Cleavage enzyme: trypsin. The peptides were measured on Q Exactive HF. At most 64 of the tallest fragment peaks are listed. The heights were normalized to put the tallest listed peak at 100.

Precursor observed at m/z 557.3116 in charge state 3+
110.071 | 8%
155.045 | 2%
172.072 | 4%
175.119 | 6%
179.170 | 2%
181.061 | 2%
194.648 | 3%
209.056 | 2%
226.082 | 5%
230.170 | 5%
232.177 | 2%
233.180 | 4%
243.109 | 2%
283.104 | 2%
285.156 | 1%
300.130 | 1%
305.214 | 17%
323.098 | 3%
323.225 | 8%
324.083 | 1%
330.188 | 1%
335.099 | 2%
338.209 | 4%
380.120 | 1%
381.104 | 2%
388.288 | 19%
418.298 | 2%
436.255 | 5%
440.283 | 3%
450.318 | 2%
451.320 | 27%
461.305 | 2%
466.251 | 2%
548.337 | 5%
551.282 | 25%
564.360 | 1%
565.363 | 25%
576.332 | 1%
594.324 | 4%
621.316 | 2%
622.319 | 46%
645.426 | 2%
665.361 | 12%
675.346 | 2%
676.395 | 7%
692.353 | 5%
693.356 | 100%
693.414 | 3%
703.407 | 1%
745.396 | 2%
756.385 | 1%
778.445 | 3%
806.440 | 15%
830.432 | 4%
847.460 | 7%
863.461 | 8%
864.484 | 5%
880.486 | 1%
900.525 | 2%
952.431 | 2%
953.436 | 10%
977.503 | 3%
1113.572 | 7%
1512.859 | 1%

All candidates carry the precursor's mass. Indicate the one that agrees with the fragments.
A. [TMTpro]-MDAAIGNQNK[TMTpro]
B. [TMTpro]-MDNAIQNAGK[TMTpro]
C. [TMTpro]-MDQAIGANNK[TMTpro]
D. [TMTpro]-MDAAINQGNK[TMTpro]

A, sequence [TMTpro]-MDAAIGNQNK[TMTpro]. Looking at matched b and y ions, we get 10 for A, 5 for B, 5 for C and 8 for D.

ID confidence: secure, 99%
Peak annotations:
- GN internal, 172.072
- NQ internal, 243.109
- IGN internal, 285.156
- GNQ internal, 300.130
- tag ion, 305.214
- b1, 436.255
- y1, 451.320
- y2-NH3, 548.337
- b2, 551.282
- y2, 565.363
- a3, 594.324
- b3, 622.319
- a4, 665.361
- b4-H2O, 675.346
- y3-NH3, 676.395
- b4, 693.356
- a5, 778.445
- b5, 806.440
- y5-NH3, 847.460
- b6, 863.461
- y5, 864.484
- b7, 977.503